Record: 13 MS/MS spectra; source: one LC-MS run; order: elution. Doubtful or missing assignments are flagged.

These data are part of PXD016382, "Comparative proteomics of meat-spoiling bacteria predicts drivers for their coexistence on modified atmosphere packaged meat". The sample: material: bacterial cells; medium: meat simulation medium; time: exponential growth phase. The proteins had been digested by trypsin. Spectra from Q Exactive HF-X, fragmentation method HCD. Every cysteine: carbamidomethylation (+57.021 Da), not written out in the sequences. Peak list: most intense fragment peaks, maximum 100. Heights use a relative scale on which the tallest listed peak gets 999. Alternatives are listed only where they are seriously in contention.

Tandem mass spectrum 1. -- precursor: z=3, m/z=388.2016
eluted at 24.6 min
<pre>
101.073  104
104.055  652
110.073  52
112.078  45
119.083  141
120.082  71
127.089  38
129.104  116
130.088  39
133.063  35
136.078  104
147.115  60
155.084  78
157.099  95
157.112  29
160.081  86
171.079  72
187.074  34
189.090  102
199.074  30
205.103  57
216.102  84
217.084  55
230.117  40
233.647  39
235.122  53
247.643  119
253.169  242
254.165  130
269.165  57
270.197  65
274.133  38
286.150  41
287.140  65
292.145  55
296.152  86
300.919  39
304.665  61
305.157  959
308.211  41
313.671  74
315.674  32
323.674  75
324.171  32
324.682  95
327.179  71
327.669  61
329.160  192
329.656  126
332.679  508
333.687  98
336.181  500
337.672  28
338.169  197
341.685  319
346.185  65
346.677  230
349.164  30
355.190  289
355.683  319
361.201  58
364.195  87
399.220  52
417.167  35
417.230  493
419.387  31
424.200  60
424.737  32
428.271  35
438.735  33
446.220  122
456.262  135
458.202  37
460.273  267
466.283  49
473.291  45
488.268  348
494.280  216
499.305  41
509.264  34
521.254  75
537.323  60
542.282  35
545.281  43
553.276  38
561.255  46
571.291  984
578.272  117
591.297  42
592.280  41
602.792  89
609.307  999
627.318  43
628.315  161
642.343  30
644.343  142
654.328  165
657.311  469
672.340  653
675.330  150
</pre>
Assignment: RPYAPGPHGPN [strong]
Chemical formula: C52H75N17O14; Theoretical neutral mass: 1161.5679 Da; Cleavage: one end was not made by the enzyme; Residues whose order the peaks leave open: R1-P2
Fragment annotation:
mz,ion
417.230,b3
488.268,b4
460.273,a4
338.169,y7++
675.330,y7
254.165,b2
329.656,y7-NH3++
578.272,y6
136.078,imm(Y)
521.254,y5
287.140,y3
424.200,y4
361.201,b7-H2O++
399.220,b3-H2O
110.073,imm(H)
561.255,y6-NH3
230.117,y2
133.063,y1
438.735,b8++
642.343,b6

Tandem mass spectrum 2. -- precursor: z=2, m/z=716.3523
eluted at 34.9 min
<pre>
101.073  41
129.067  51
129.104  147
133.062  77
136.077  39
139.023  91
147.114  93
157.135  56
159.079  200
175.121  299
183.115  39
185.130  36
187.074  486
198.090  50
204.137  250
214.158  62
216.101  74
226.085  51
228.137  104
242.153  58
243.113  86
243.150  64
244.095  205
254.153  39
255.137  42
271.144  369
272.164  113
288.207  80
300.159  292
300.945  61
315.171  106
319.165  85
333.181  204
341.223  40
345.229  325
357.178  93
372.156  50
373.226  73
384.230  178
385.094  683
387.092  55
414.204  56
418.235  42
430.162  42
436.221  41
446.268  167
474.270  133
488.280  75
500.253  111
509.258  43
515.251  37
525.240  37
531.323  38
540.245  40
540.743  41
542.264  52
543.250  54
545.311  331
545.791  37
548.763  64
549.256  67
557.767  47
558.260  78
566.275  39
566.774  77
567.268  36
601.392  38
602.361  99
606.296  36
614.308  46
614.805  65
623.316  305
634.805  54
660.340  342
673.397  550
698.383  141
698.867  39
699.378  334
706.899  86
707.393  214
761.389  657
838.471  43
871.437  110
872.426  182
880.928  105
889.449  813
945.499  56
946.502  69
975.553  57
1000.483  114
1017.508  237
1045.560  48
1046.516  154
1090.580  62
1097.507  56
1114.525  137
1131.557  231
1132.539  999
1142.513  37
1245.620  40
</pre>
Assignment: DAIN(+0.98)QQTDAEGLR [strong]; else DAINQQTDAEGLR via the M+1 peak [very weak]
Chemical formula: C57H94N18O25; Theoretical neutral mass: 1430.6638 Da; Protein match: Tyrosine--tRNA ligase (tyrS, A0A2R8A3N8); Position in protein: 11-23; Taxon: Carnobacterium divergens; Residues whose order the peaks leave open: D1-A2
Fragment annotation (best match):
mz,ion
1132.539,y10
889.449,y8
761.389,y7
187.074,b2
660.340,y6
545.311,y5
345.229,y3
623.316,y11++
175.121,y1
300.159,b3
1017.508,y9
244.095,internal N(+0.98)Q
159.079,a2
872.426,y8-NH3
1114.525,y10-H2O
474.270,y4
1000.483,y9-NH3
272.164,a3
500.253,y9-H2O++
871.437,y8-H2O
288.207,y2
558.260,y10-NH3++
566.774,y10++
216.101,internal N(+0.98)Q-CO
614.805,y11-NH3++
157.135,internal AI-CO
543.250,b5
372.156,internal N(+0.98)QQ
557.767,y10-H2O++
614.308,y11-H2O++
509.258,y9++
436.221,y8-H2O++
101.073,imm(Q)
1245.620,y11
515.251,a5
525.240,b5-H2O
185.130,internal AI

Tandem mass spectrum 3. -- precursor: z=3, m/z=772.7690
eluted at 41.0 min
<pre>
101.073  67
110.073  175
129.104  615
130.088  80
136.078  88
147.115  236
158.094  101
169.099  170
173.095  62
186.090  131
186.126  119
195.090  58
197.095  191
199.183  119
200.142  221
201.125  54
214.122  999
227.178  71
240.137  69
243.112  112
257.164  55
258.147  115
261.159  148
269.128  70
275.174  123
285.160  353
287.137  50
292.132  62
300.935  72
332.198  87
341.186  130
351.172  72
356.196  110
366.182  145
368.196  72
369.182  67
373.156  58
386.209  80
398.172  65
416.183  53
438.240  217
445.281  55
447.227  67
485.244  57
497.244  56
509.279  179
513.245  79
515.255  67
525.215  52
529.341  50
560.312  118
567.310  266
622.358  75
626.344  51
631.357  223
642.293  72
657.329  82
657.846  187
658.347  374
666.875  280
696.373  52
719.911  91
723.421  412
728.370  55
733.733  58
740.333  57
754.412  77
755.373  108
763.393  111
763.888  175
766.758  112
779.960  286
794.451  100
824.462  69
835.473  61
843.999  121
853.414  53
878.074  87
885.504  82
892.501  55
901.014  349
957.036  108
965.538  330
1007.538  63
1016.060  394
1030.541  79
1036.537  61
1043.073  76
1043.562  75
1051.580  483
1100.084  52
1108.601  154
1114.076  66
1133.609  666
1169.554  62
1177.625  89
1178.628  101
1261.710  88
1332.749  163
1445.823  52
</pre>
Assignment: VNATENQLIAKPNQATLAYQK via the M+1 peak [strong]
Chemical formula: C101H167N29O33; Theoretical neutral mass: 2314.2281 Da; Protein match: Cellobiose phosphorylase (MX635_02795, A0AAW8R793); Position in protein: 479-499; Taxon: Carnobacterium divergens; Residues whose order the peaks leave open: P12-Q14, A15-T16
Fragment annotation:
mz,ion
214.122,b2
1133.609,y10
129.104,y1-H2O
1051.580,y19++
723.421,y13++
1016.060,y18++
285.160,b3
901.014,y16++
965.538,y17++
779.960,y14++
666.875,y12++
567.310,y10++
147.115,y1
631.357,y11++
200.142,internal AK
438.240,y3
197.095,b2-NH3
509.279,y4
1332.749,y12
1108.601,y20++
186.090,internal NA
275.174,y2
843.999,y15++
186.126,a2
199.183,internal LI-CO
258.147,y2-NH3
766.758,precursor-NH3+++
243.112,internal NQ
356.196,internal NQL
158.094,internal NA-CO
794.451,y7
136.078,imm(Y)
1261.710,y11
130.088,y1-NH3
386.209,b4
1043.073,y19-NH3++
622.358,y5
368.196,b4-H2O
227.178,internal LI
269.128,internal NAT-H2O
369.182,b4-NH3
101.073,imm(Q)
515.255,b5
1007.538,y18-NH3++
292.132,internal YQ
173.095,internal AT
835.473,y15-NH3++
740.333,b7-NH3
485.244,internal ENQL
497.244,b5-H2O
892.501,y16-NH3++
257.164,a3
416.183,internal NATE
853.414,b8-NH3
1445.823,y13
1100.084,y20-NH3++
287.137,internal NAT

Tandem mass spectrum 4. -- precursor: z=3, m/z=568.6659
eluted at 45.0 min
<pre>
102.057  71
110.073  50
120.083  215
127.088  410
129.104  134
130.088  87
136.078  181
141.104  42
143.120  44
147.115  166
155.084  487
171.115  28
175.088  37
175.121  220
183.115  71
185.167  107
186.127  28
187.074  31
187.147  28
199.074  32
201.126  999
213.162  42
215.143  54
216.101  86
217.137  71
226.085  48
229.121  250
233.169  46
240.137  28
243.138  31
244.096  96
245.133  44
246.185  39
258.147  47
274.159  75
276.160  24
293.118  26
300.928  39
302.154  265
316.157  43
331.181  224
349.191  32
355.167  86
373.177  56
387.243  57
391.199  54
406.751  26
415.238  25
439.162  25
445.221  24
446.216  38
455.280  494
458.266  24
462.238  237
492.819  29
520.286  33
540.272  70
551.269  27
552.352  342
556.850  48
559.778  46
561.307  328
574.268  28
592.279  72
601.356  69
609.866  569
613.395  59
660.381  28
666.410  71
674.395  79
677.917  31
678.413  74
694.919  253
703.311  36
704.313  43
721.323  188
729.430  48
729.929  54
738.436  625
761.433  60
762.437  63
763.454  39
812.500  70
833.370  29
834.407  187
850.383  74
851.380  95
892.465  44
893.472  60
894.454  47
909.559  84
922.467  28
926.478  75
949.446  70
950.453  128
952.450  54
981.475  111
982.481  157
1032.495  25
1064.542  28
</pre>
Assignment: DLSGIN(+0.98)GVIRPGIVHR [strong]
Chemical formula: C74H126N24O22; Theoretical neutral mass: 1702.9479 Da; Residues whose order the peaks leave open: D1-L2, G7-R10, P11-H15
Fragment annotation:
mz,ion
201.126,a2
738.436,y14++
609.866,y11++
552.352,y10++
694.919,y13++
229.121,b2
175.121,y1
355.167,b4-H2O
678.413,y6
666.410,y12++
601.356,y11-NH3++
373.177,b4
729.929,y14-NH3++
110.073,imm(H)
729.430,y14-H2O++
258.147,internal LSG
316.157,b3
240.137,internal LSG-H2O

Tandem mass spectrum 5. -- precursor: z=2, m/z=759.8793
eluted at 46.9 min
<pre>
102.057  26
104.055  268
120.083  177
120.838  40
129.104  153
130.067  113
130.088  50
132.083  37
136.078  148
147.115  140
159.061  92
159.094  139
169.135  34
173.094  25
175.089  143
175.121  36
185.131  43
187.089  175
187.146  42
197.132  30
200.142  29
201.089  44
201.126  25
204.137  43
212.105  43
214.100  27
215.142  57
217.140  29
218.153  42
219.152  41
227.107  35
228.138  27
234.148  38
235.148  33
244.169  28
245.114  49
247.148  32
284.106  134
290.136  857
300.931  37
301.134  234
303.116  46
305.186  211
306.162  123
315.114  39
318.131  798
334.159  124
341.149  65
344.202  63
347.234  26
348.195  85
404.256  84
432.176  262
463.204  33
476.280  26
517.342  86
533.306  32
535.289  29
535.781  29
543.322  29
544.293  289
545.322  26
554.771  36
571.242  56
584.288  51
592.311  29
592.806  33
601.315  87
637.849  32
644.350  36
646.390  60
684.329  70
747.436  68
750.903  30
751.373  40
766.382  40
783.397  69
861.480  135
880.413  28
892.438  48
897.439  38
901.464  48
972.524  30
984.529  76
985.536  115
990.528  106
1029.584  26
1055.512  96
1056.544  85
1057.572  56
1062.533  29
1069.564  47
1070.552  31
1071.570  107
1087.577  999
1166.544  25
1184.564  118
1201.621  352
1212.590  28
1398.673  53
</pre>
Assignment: MWNPENTELVSAK [very strong]
Chemical formula: C66H103N17O22S; Theoretical neutral mass: 1517.7184 Da; Protein match: Methionine--tRNA ligase (metG, A0AAW8R6U2); Position in protein: 552-564; Taxon: Carnobacterium divergens; Cleavage: one end was not made by the enzyme; Residues whose order the peaks leave open: M1-W2
Fragment annotation:
mz,ion
1087.577,y10
290.136,a2
318.131,b2
1201.621,y11
544.293,y10++
104.055,imm(M)
432.176,b3
301.134,internal WN
305.186,y3
129.104,y1-H2O
147.115,y1
159.094,imm(W)
861.480,y8
990.528,y9
601.315,y11++
517.342,y5
404.256,y4
684.329,internal PENTEL
747.436,y7
341.149,internal NPE
646.390,y6
571.242,internal PENTE
130.088,y1-NH3
1069.564,y10-H2O
212.105,internal NP
218.153,y2
227.107,internal PE
592.806,y11-NH3++
1070.552,y10-NH3
535.781,y10-NH3++
200.142,y2-H2O
592.311,y11-H2O++
535.289,y10-H2O++
102.057,imm(E)
201.126,y2-NH3

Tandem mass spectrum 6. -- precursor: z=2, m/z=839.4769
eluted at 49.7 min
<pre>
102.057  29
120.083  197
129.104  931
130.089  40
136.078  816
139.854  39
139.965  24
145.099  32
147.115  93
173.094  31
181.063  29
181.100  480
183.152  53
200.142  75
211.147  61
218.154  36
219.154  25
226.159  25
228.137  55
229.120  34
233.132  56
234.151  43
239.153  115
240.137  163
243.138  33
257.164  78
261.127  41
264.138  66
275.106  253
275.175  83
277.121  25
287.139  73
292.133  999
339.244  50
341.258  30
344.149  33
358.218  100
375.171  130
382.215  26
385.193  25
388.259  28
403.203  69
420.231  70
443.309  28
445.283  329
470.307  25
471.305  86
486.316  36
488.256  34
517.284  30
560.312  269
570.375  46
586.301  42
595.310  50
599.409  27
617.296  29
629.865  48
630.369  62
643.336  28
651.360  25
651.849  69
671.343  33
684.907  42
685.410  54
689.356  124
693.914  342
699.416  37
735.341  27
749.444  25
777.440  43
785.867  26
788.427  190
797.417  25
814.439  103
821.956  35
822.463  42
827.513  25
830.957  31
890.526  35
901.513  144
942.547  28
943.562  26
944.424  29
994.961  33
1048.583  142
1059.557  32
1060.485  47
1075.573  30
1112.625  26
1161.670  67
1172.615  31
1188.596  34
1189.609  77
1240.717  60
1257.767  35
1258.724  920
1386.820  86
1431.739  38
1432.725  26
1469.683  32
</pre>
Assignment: YQKPLFIVEN(+0.98)GLGAK [very strong]
Chemical formula: C79H124N18O22; Theoretical neutral mass: 1676.9138 Da; Residues whose order the peaks leave open: Y1-Q2
Fragment annotation:
mz,ion
292.133,b2
129.104,y1-H2O
1258.724,y12
136.078,imm(Y)
693.914,y13++
445.283,y5
560.312,y6
275.106,b2-NH3
120.083,imm(F)
788.427,y8
901.513,y9
1048.583,y10
689.356,y7
358.218,internal PLF
147.115,y1
471.305,internal PLFI
1386.820,y13
275.175,y3
257.164,y3-H2O
200.142,y2-H2O
420.231,b3
403.203,b3-NH3
1161.670,y11
264.138,a2
630.369,b5
211.147,internal PL
1240.717,y12-H2O
228.137,internal GLG
685.410,y13-H2O++ 13C
183.152,internal PL-CO
339.244,internal KPL
629.865,y12++
570.375,internal PLFIV
777.440,b6
684.907,y13-H2O++
130.089,y1-NH3
699.416,internal PLFIVE
218.154,y2
486.316,internal KPLF
890.526,b7
229.120,internal VE
344.149,internal VEN(+0.98)
671.343,y7-H2O
830.957,precursor-NH3++
517.284,b4
102.057,imm(E)
388.259,y4
749.444,a6
226.159,internal KP

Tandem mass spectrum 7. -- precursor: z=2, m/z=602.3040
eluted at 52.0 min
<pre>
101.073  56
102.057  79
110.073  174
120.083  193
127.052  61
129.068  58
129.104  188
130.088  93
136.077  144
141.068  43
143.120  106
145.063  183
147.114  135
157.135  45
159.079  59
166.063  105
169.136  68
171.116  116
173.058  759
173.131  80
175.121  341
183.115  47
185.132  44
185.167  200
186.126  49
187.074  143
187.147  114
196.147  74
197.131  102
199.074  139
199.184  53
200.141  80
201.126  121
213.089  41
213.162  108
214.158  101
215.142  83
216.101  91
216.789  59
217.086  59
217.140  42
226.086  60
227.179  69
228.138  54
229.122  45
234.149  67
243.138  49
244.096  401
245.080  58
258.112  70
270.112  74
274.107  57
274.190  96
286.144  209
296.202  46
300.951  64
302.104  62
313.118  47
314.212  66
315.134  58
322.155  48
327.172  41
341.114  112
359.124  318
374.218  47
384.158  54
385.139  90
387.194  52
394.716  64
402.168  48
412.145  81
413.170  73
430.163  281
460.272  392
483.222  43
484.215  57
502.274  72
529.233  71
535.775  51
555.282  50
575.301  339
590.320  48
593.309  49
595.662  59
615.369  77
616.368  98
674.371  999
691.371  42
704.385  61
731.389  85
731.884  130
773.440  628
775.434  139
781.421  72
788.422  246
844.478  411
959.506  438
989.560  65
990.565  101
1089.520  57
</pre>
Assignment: DGADAVVDWVR via the M+1 peak [very strong]
Chemical formula: C52H79N15O18; Theoretical neutral mass: 1201.5728 Da; Residues whose order the peaks leave open: D1-G2
Fragment annotation:
mz,ion
674.371,y5
173.058,b2
773.440,y6
959.506,y8
844.478,y7
244.096,b3
460.272,y3
175.121,y1
575.301,y4
359.124,b4
430.163,b5
286.144,internal DAV
145.063,a2
187.074,internal AD
171.116,internal AV
341.114,b4-H2O
143.120,internal AV-CO
274.190,y2
216.101,a3
529.233,b6
258.112,internal ADA
226.086,b3-H2O
159.079,internal AD-CO
129.068,internal GA
315.134,internal GADA
101.073,internal GA-CO
535.775,y10-NH3++
402.168,a5

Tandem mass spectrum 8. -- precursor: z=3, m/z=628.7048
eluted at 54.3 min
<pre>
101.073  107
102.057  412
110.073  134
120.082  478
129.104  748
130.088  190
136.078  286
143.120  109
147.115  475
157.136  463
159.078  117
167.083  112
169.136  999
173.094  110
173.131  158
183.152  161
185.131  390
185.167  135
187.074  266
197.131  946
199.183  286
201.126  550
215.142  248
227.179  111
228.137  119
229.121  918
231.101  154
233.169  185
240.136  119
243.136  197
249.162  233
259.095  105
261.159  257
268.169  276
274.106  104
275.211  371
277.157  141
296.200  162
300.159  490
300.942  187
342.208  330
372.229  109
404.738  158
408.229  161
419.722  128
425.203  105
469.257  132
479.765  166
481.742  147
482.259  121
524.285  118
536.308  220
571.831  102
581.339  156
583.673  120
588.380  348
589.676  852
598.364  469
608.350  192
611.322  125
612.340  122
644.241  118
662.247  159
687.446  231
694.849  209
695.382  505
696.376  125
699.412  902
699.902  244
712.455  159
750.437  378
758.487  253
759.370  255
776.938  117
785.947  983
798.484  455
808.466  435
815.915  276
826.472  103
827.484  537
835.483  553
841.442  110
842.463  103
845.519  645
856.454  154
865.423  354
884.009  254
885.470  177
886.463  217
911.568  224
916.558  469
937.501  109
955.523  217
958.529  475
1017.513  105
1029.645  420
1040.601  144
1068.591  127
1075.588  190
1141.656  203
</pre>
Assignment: TIRAALDALMDIARPQK via the M+1 peak [strong]
Chemical formula: C81H143N25O24S; Theoretical neutral mass: 1882.0459 Da; Protein match: Bifunctional protein PyrR (pyrR, A0A4R9CFH5); Position in protein: 115-131; Taxon: Carnobacterium divergens; Residues whose order the peaks leave open: T1-I2, R3-D7, I12-R14, P15-Q16
Fragment annotation:
mz,ion
197.131,b2-H2O
129.104,y1-H2O
827.484,y7
958.529,y8
147.115,y1
215.142,b2
536.308,y9++
130.088,y1-NH3
479.765,y8++
712.455,y6
372.229,y3
101.073,imm(Q)
571.831,y10++

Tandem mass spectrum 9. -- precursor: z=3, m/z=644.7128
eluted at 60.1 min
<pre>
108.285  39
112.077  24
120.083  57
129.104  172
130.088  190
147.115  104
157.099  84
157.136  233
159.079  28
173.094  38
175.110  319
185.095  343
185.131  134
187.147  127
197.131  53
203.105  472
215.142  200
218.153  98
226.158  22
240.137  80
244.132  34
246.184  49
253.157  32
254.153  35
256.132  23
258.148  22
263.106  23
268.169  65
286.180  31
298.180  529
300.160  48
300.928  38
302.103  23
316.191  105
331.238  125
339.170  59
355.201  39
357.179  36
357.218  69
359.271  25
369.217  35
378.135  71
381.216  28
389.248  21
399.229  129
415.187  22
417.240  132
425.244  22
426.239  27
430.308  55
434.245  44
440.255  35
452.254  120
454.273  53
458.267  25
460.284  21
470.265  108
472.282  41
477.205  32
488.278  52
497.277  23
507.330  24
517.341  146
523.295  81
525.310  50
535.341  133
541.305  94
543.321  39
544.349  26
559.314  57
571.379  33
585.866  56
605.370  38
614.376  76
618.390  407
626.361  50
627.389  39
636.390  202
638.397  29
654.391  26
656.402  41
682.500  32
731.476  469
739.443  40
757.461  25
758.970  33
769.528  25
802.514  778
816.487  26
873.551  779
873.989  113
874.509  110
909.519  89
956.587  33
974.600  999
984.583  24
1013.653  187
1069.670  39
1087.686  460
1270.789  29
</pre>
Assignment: LADDFVEKPFSPLLLVK via the M+1 peak [strong]
Chemical formula: C93H147N19O25; Theoretical neutral mass: 1930.0816 Da; Residues whose order the peaks leave open: F5-V6, P9-F10, P12-L14
Fragment annotation:
mz,ion
157.136,a2
130.088,y1-NH3
1013.653,y9
129.104,y1-H2O
185.131,b2
147.115,y1
909.519,y16++
120.083,imm(F)
246.184,y2
300.160,b3
627.389,y11-NH3++
758.970,y13++
571.379,y10++
682.500,y6
1270.789,y11
816.487,y14++
359.271,y3
769.528,y7
507.330,y9++
415.187,b4

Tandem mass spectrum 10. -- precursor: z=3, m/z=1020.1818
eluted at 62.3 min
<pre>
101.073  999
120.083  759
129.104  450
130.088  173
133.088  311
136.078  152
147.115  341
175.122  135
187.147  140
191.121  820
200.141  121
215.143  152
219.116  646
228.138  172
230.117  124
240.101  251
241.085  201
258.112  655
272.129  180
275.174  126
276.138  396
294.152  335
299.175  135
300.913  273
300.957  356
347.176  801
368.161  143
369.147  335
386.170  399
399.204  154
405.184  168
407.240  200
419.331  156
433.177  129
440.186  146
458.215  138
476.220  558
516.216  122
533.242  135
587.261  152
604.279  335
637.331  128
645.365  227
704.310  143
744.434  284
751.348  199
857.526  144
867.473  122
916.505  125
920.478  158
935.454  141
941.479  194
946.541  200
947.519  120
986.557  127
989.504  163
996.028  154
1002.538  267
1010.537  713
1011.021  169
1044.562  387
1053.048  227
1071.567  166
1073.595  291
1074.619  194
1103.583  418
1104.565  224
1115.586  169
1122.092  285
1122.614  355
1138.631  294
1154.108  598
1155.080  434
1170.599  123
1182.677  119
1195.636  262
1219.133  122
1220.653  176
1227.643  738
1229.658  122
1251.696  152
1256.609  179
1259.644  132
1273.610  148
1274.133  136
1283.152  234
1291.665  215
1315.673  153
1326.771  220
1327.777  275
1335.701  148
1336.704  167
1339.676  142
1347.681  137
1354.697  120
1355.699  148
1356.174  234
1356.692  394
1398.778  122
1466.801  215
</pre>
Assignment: AFQEQFTTNEQFTSFIKPLYTELM(+15.99)K via the M+1 peak [very strong]
Chemical formula: C141H209N31O43S; Theoretical neutral mass: 3056.4841 Da; Residues whose order the peaks leave open: A1-F2, E10-Q11, F12-S14, F15-I16, P18-Y20, T21-E22
Fragment annotation:
mz,ion
101.073,imm(Q)
191.121,a2
347.176,b3
120.083,imm(F)
1010.537,y8
219.116,b2
1154.108,y19++
476.220,b4
129.104,y1-H2O
386.170,internal QEQ
147.115,y1
604.279,b5
294.152,y2
1138.631,y9
1122.092,y19-CH4SO++
1283.152,y21-NH3++
1356.174,y22++
1053.048,y17++
1291.665,y21++
407.240,y3
946.541,y8-CH4SO
751.348,b6
130.088,y1-NH3
405.184,internal FQE
996.028,y16++
136.078,imm(Y)
368.161,internal QEQ-H2O
1347.681,y22-NH3++
533.242,internal FQEQ
637.331,y5
1398.778,y11
867.473,y14++

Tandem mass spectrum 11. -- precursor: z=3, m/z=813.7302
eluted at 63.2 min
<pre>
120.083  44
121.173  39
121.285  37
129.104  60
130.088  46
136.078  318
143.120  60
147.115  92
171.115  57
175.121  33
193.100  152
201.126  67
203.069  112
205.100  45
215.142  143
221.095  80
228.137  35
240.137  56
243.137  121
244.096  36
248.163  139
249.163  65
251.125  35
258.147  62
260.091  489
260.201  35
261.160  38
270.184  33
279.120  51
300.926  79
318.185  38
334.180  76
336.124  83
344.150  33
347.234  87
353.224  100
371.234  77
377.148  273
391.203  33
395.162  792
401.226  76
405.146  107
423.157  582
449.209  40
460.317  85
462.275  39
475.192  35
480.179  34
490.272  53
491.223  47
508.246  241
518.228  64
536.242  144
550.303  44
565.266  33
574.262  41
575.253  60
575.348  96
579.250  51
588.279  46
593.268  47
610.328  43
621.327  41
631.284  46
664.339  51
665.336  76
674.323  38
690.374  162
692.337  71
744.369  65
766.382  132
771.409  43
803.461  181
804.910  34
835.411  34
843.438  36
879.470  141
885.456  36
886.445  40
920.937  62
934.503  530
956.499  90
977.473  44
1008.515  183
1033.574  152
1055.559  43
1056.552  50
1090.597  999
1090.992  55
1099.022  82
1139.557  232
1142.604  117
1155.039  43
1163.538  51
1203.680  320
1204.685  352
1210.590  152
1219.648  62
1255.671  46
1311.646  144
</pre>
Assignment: IEDQLGDLAVYQGLDSFYNLK plus a calcium ion in place of two protons (+37.947 Da), site not determined [very weak]
Fragment annotation:
mz,ion
136.078,imm(Y)
215.142,a2
243.137,b2
147.115,y1
1099.022,y19++
665.336,y11-H2O++
334.180,y5-NH3++
920.937,y16++
129.104,y1-H2O
1163.538,y20++
1056.552,y9
130.088,y1-NH3
977.473,y17++
120.083,imm(F)
1155.039,y20-NH3++
771.409,y6
886.445,y7
260.201,y2

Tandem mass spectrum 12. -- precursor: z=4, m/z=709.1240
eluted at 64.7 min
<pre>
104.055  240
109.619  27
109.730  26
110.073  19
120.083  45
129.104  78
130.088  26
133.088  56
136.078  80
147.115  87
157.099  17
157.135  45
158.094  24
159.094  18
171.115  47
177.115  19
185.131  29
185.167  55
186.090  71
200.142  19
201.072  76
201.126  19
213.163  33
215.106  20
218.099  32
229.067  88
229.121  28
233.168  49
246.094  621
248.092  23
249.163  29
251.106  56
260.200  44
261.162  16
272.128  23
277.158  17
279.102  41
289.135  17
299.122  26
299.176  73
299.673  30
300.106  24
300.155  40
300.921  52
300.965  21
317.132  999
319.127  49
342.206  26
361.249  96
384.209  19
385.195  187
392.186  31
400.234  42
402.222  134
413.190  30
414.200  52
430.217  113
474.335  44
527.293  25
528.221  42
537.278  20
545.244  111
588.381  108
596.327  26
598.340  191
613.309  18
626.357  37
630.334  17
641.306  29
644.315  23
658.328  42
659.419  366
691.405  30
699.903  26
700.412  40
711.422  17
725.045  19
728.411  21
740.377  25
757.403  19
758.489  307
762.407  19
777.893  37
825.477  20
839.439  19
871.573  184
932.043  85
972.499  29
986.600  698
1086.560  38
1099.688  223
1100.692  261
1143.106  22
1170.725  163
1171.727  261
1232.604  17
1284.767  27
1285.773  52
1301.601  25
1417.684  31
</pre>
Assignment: LGVDYLDLYLIHWASPHYIETWK via the M+1 peak [moderate]
Fragment annotation:
mz,ion
147.115,y1
136.078,imm(Y)
129.104,y1-H2O
171.115,b2
1086.560,y17++
777.893,y12++
972.499,y15++
130.088,y1-NH3
1143.106,y18++
537.278,y8++
110.073,imm(H)
839.439,y6
757.403,b19+++
762.407,y18+++
159.094,imm(W)

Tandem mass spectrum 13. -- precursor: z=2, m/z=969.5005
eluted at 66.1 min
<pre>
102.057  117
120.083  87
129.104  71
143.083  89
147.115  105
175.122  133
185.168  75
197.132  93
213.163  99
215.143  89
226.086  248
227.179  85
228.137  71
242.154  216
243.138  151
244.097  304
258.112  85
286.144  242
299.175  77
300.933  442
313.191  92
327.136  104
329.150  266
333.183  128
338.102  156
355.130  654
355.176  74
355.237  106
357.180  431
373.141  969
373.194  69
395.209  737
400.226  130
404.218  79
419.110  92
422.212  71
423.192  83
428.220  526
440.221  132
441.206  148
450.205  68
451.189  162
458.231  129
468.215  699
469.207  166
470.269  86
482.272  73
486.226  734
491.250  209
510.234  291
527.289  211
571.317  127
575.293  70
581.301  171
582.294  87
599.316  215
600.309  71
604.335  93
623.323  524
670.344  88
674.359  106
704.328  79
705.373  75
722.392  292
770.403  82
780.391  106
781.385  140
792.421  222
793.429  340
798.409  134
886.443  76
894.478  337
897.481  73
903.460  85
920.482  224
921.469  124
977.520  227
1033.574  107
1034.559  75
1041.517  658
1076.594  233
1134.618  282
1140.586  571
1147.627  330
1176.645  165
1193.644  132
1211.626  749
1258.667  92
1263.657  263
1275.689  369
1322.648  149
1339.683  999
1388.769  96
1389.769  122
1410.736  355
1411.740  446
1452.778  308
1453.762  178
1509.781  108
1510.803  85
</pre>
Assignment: ENELIQAVM(+15.99)TAVLDGYR [very strong]
Chemical formula: C83H136N22O29S; Theoretical neutral mass: 1936.9564 Da; Cleavage: one end was not made by the enzyme; Residues whose order the peaks leave open: E1-N2, G15-Y16
Fragment annotation:
mz,ion
1339.683,y12
373.141,b3
1211.626,y11
395.209,y3
486.226,b4
468.215,b4-H2O
1041.517,y9
355.130,b3-H2O
1140.586,y10
623.323,y5
1411.740,b13-NH3
357.180,internal NEL
1275.689,y12-CH4SO
1410.736,b13-H2O
793.429,y7
894.478,y8
1147.627,y11-CH4SO
1452.778,y13
244.097,b2
722.392,y6
510.234,y4
226.086,b2-H2O
286.144,internal LDG
1076.594,y10-CH4SO
977.520,y9-CH4SO
242.154,internal IQ
599.316,b5
581.301,b5-H2O
243.138,internal EL
1322.648,y12-NH3
781.385,b7-NH3
798.409,b7
175.122,y1
458.231,a4
571.317,a5
1389.769,y13-CH4SO 13C
102.057,a1
780.391,b7-H2O
355.237,internal LIQ
213.163,internal VL
1388.769,y13-CH4SO
313.191,internal IQA
215.143,internal EL-CO
670.344,y12++
470.269,internal NELI
227.179,internal LI
299.175,internal QAV
185.168,internal VL-CO
897.481,b8